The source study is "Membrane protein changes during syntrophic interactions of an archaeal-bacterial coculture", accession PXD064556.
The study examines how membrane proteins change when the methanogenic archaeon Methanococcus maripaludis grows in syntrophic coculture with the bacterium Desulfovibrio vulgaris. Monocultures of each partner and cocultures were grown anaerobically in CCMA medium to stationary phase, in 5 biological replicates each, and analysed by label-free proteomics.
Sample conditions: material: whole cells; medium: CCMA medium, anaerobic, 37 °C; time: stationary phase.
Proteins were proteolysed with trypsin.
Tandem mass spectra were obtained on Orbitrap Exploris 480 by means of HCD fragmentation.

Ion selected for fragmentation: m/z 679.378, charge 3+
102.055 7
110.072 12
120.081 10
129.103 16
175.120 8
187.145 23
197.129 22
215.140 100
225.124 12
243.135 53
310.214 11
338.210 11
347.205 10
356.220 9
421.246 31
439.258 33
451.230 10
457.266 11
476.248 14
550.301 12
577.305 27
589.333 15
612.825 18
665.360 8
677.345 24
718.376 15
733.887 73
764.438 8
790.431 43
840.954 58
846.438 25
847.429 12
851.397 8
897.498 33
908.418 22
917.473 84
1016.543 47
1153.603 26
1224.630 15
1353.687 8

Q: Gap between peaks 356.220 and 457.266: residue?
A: Gap: 101.046 | Match: threonine (T) | Residue mass: 101.048

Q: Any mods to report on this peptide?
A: Modifications to report: none.

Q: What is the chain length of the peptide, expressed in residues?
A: The peptide has 18 residues.

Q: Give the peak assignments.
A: 102.06 [a(1)], 110.07 [Imm-H], 175.12 [y(1)], 215.14 [a(2)], 225.12 [b(2)-H2O], 243.14 [b(2)], 338.21 [b(3)-H2O], 347.21 [y(3)], 356.22 [b(3)], 439.26 [b(4)-H2O], 451.23 [int LEAH], 457.27 [b(4)], 476.25 [y(4)], 577.31 [y(10)^2], 589.33 [y(5)], 612.83 [y(11)^2], 677.35 [y(12)^2], 718.38 [y(6)], 733.89 [y(13)^2], 790.43 [y(14)^2], 840.95 [y(15)^2], 846.44 [y(7)], 897.50 [y(16)^2], 917.47 [y(8)], 1016.54 [y(9)], 1153.60 [y(10)], 1224.63 [y(11)], 1353.69 [y(12)]

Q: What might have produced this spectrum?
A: ELLTILEAHVAQEIETAR
Confidence: 99%

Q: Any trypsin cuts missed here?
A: None.

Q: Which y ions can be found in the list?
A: y1, y3, y4, y5, y6, y7, y8, y9, y10, y11, y12, y13, y14, y15 and y16.

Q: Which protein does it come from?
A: Glu/Leu/Phe/Val dehydrogenase family protein (DVU_0964, Q72DG5, Nitratidesulfovibrio vulgaris), residues 102 to 119.